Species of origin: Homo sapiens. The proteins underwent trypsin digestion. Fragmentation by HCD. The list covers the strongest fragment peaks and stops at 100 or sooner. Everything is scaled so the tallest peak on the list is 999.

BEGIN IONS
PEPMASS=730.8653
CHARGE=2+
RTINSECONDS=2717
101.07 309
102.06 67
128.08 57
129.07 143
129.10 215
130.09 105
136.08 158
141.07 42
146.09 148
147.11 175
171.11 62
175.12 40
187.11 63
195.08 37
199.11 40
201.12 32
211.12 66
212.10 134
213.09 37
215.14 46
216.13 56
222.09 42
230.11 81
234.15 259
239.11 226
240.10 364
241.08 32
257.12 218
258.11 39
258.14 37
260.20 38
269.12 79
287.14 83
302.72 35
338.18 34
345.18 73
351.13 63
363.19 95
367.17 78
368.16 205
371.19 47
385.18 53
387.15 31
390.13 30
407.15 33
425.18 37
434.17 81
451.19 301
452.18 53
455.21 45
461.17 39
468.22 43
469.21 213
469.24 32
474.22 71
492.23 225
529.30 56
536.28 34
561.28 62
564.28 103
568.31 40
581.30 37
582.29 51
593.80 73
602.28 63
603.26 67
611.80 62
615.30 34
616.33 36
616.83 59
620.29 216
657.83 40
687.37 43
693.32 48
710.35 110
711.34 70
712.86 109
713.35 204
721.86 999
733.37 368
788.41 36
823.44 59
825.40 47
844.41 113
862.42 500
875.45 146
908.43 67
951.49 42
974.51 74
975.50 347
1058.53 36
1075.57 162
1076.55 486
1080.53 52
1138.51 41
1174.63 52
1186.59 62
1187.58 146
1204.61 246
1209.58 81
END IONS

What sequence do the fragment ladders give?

The precursor ion (m/z 730.8653, charge 2+) has a neutral mass of 1459.716 Da.

y series, read from the C-terminus, beginning at water plus a proton (19.018):
y1 147.11: +128.09 = K
y2 234.15: +87.04 = S
y3 363.19: +129.04 = E
y4 492.23: +129.04 = E
y5 620.29: +128.06 = Q
y6 733.37: +113.08 = L/I
y7 862.42: +129.05 = a gap consistent with E
y8 975.50: +113.08 = L/I
y9 1076.55: +101.05 = T
y10 1204.61: +128.06 = Q
Beyond the last y ion, up to the whole peptide (MH+): 256.11 = a gap consistent with Q + Q

b ladder from the N-terminus, baseline proton = 1.007:
b2 257.12: +256.11 = a gap consistent with Q + Q
b3 385.18: +128.06 = Q

Reading, N- to C-terminus: <256.11>QTL<129.05>LQEESK (unresolved stretches are given as masses). L = Leu or Ile.

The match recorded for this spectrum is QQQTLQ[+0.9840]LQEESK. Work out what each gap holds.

256.11 Da is QQ, whose residues add up to 256.117.
129.05 Da is Q[+0.9840], whose residues add up to 129.043.
The whole peptide comes to 1459.715 Da, against 1459.716 measured.

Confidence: 99%
Peak annotations: 147.11 = y1+, 234.15 = y2+, 363.19 = y3+, 492.23 = y4+, 620.29 = y5+, 733.37 = y6+, 862.42 = y7+, 975.50 = y8+, 1076.55 = y9+, 1204.61 = y10+, 257.12 = b2+, 385.18 = b3+, 129.10 = y1-H2O+, 130.09 = y1-NH3+, 216.13 = y2-H2O+, 345.18 = y3-H2O+, 474.22 = y4-H2O+, 602.28 = y5-H2O+, 603.26 = y5-NH3+, 844.41 = y7-H2O+, 1058.53 = y9-H2O+, 1186.59 = y10-H2O+, 1187.58 = y10-NH3+, 593.80 = y10-H2O++, 657.83 = y11-H2O++, 239.11 = b2-H2O+, 240.10 = b2-NH3+, 367.17 = b3-H2O+, 368.16 = b3-NH3+, 468.22 = b4-H2O+, 469.21 = b4-NH3+, 581.30 = b5-H2O+, 582.29 = b5-NH3+, 710.35 = b6-H2O+, 711.34 = b6-NH3+, 823.44 = b7-H2O+, 951.49 = b8-H2O+, 1080.53 = b9-H2O+, 1209.58 = b10-H2O+, 101.07 = a1+, 721.86 = prec-H2O++, 212.10 = internal-QT-H2O, 215.14 = internal-TL, 230.11 = internal-QT, 258.11 = internal-QE, 371.19 = internal-Q[+0.9840]LQ, 387.15 = internal-QEE, 102.06 = E immonium